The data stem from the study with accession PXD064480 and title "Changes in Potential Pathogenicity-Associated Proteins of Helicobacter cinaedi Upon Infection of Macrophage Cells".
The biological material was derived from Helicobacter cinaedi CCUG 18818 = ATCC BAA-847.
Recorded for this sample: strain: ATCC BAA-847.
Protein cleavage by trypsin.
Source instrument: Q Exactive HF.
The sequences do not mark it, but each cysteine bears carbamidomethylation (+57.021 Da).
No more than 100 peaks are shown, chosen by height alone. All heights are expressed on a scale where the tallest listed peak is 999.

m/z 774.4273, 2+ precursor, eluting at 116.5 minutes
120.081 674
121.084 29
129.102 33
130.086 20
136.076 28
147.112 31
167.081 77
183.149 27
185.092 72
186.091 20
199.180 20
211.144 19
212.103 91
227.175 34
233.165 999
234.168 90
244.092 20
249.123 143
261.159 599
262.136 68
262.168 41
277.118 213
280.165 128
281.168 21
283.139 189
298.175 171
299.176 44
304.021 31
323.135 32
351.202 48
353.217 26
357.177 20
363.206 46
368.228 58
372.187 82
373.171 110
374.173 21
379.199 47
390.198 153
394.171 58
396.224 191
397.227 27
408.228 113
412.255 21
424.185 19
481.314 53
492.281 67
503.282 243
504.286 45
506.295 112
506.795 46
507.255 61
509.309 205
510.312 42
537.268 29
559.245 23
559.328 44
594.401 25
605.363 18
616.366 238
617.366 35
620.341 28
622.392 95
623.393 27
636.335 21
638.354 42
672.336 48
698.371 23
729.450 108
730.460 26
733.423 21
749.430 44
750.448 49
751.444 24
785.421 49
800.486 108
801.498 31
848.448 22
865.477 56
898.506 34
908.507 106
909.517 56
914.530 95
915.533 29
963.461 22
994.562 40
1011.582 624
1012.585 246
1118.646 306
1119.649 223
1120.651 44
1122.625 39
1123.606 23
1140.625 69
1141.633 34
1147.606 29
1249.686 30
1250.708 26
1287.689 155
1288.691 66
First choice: FIFEPNALLIQDK
Confidence: 99%
Modified residues: none | Calculated mass: 1546.8395 Da | Precursor error: +0.3 ppm | Explained intensity: 72% | Residues whose order the peaks leave open: F1-I2
Assignments:
147.11: y1
262.14: y2
390.20: y3
503.28: y4
616.37: y5
729.45: y6
800.49: y7
914.53: y8
1011.58: y9
506.30: y9++
1140.63: y10
1287.69: y11
261.16: b2
408.23: b3
537.27: b4
129.10: y1-H2O
130.09: y1-NH3
372.19: y3-H2O
373.17: y3-NH3
994.56: y9-NH3
1123.61: y10-NH3
233.17: a2
199.18: internal LL-CO
212.10: internal PN
227.18: internal LL
244.09: internal QD
249.12: internal FE-CO
277.12: internal FE
283.14: internal PNA
357.18: internal IQD
374.17: internal FEP
396.22: internal PNAL
412.26: internal NALL
509.31: internal PNALL
622.39: internal PNALLI
120.08: Imm-F
121.08: Imm-F isotope
234.17: a2 isotope
397.23: internal PNAL isotope
504.29: y4 isotope
506.80: y9++ isotope
510.31: internal PNALL isotope
617.37: y5 isotope
623.39: internal PNALLI isotope
730.46: y6 isotope
915.53: y8 isotope
1012.59: y9 isotope
1141.63: y10 isotope
1288.69: y11 isotope
Likely interfering peptide: GITNLHIPSDVIVDASMPAMLK [z=3] - y5 559.33, b7 749.43, y9 963.46, b11 1147.61